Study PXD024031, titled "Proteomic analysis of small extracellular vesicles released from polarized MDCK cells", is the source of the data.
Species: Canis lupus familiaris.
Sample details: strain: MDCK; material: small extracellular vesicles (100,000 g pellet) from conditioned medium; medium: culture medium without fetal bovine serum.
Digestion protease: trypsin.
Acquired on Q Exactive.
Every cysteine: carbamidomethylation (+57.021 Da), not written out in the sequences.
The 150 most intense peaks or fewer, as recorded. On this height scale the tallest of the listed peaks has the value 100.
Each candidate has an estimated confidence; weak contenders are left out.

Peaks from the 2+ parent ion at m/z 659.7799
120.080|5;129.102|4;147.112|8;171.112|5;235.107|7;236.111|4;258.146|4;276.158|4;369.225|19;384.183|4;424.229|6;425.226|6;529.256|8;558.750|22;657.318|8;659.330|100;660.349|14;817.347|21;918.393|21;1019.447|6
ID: DSPTTCGACPPR, 0.99
Molecular formula: C51H83N17O20S2 | Mass error: +0.8 ppm | Matched intensity: 38% | Bond coverage: 7 of 11 | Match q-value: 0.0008 | Measured neutral mass: 1317.545 Da | Order taken from the database: D1-S2, G7-A8, P10-R12
Identified fragments: {"369.23": "y3", "529.26": "y4", "558.75": "y10^2", "657.32": "y6", "817.35": "y7", "918.39": "y8", "1019.45": "y9"}